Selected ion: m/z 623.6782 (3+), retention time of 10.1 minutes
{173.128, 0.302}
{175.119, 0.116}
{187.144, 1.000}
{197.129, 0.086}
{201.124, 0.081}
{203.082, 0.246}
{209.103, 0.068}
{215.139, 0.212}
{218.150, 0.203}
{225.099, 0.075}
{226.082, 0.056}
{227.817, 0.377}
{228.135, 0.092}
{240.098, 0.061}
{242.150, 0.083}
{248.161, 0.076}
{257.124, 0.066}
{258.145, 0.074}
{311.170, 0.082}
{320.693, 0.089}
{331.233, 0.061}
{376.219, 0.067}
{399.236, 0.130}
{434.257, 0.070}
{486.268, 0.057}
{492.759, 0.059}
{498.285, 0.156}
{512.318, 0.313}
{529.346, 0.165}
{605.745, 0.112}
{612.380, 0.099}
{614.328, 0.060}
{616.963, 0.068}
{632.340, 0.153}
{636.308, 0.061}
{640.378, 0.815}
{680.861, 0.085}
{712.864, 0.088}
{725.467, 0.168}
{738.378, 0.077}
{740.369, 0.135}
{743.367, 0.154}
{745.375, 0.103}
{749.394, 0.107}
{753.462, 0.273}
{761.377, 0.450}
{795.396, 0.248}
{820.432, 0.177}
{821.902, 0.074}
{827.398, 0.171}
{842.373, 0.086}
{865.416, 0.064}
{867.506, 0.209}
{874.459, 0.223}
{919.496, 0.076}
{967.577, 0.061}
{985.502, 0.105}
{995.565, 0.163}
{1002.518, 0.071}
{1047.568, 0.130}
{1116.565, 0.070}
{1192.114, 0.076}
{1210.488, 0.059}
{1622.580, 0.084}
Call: RLELQINQLEQQQTK (99%)
Mods: none
Monoisotopic mass: 1868.0116 Da
Error: +0.6 ppm
Matched intensity: 42%
Observed mass: 1868.013 Da
Ion assignments: 248.16 y2, 320.69 b5^2, 376.22 y3, 399.24 b3, 434.26 b7^2, 486.27 y4-H2O, 492.76 y8-H2O^2, 498.29 b8^2, 512.32 b4, 612.38 a5, 614.33 y5-H2O, 632.34 y5, 640.38 b5, 725.47 a6, 743.37 y6-H2O, 753.46 b6, 761.38 y6, 867.51 b7, 874.46 y7, 985.50 y8-NH3, 995.57 b8, 1002.52 y8, 1116.57 y9

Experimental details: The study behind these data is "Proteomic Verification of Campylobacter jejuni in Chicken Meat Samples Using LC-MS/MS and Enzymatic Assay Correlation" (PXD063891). Bacterial colonies isolated from retail chicken meat, screened with a chromogenic hippuricase assay for Campylobacter jejuni, were analysed by shotgun proteomics to verify species identity. Isolates with both positive and negative enzymatic results were included. Sample details: material: bacterial colonies isolated from retail chicken meat; medium: selective agar, microaerobic, 37 °C; extract: whole-cell lysate, in-gel trypsin digest. The enzyme used for digestion was trypsin. Mass spectrometer: Orbitrap Exploris 240.